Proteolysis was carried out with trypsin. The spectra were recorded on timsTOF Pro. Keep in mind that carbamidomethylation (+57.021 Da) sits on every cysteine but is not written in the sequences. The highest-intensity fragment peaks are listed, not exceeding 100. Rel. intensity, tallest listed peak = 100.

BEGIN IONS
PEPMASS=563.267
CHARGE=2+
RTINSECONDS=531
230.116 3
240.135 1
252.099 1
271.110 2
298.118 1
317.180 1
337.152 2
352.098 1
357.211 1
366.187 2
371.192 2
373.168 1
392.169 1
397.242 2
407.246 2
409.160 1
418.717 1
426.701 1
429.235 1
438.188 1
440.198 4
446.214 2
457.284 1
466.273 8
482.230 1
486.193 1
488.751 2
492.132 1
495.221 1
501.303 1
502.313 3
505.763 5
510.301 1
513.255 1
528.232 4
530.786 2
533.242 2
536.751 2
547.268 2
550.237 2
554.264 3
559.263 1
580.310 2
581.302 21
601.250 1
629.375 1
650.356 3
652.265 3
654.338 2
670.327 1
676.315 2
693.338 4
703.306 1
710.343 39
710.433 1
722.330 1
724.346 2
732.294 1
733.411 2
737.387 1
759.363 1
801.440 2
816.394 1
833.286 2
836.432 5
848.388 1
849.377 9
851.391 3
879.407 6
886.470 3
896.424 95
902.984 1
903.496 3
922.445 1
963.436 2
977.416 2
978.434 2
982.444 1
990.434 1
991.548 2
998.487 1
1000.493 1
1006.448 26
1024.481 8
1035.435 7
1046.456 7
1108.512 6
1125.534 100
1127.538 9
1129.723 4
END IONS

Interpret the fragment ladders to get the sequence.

With a charge of 2+, the precursor at m/z 563.267 amounts to 1124.519 Da as a neutral molecule.

y series (read from the C-terminus; start 19.018, water plus a proton):
y(n) 466.273: +447.255 = a gap, not read here
y(n) 581.302: +115.029 = D
y(n) 710.343: +129.041 = E
y(n) 896.424: +186.081 = W
y(n) 1024.481: +128.057 = Q
Remaining mass between the last y ion and MH+: 101.05 = T

These singly charged ions give only part of the sequence: TQWED{447.255}.

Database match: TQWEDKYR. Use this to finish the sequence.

KYR accounts for the 447.255 gap (calc. 447.259).
Total: 1124.525 Da calculated, 1124.519 Da from the precursor.

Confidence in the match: 98%
Identified fragments:
- b2, 230.116
- int(EDK), 373.168
- y6-NH3^2, 440.198
- y3, 466.273
- precursor-H2O^2, 554.264
- y4, 581.302
- y5, 710.343
- y6, 896.424
- y7, 1024.481
- precursor, 1125.534